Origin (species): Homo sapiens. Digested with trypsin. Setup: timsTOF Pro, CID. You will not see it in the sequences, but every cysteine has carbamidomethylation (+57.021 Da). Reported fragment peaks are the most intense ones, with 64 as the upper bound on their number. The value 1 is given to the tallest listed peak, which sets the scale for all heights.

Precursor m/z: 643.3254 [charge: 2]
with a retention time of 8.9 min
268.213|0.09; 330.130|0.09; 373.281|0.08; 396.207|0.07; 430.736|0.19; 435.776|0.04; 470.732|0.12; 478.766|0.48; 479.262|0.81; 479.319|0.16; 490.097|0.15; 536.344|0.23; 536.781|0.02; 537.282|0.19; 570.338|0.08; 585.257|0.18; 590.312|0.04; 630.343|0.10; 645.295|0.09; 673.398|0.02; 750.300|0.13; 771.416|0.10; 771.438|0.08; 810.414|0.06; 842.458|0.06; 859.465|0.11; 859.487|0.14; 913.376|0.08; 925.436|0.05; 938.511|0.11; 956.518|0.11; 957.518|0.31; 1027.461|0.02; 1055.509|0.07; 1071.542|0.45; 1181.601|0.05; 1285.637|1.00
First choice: DVDPGEHYILK
Probability: 0.99
Close rivals: none
Chemical formula: C58H88N14O19
Theoretical neutral mass: 1284.6350 Da
Mass error: +1.0 ppm
Matched intensity: 47%
Protein: Arginase-1 (ARG1, P05089)
Position in protein: 181-191
Fragment matches: 330.130 b3, 373.281 y3, 478.766 y8 2+, 536.344 y4, 673.398 y5, 750.300 b7, 859.465 y7, 913.376 b8, 938.511 y8-H2O, 956.518 y8, 1071.542 y9, 1285.637 precursor